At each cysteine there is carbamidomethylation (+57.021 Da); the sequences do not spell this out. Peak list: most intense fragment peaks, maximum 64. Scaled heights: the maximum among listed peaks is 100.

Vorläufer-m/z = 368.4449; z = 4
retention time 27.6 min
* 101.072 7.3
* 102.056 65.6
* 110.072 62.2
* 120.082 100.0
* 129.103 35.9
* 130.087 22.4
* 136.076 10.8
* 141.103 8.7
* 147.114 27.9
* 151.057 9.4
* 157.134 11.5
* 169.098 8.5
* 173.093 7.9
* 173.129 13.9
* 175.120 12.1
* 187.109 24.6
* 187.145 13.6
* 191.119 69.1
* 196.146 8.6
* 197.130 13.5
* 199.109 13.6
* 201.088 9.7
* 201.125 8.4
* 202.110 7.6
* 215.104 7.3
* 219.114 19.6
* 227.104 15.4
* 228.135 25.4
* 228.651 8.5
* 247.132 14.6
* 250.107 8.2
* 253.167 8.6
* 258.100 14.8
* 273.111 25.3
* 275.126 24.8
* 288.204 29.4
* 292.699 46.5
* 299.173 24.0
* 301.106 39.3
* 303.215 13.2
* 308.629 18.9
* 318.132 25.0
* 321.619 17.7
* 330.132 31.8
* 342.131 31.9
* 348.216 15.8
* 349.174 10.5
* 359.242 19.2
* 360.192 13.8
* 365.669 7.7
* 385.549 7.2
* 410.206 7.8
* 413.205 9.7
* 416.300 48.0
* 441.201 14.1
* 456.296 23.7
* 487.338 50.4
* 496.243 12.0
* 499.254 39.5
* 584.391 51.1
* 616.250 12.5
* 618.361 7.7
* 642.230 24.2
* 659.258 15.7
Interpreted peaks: imm. E 102.056, imm. H 110.072, y5 584.391, y4 487.338, y3 416.300, y5^2 292.699, y1-H2O 129.103, int. PED 342.131, b5^2 330.132, y1 147.114, b2 318.132, y1-NH3 130.087, y6-H2O^2 348.216, b5 659.258, int. PEDV 441.201, y2 303.215
Matches:
* (+43.01)-HHPEDVEPALRK (prob. 0.99)
Modified residues: carbamylation on the N-terminus | Matched intensity: 39% | Backbone bonds with an ion: 7 of 11 | From protein: Aldo-keto reductase family 1 member A1 (AKR1A1, P14550) | Position in protein: 86-97 | Precursor neutral mass: 1469.750 Da | Order not shown by the fragments: H1-H2, P3-D5, V6-E7

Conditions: The sample analysed here came from Homo sapiens. The proteins were cleaved with trypsin. These are HCD spectra.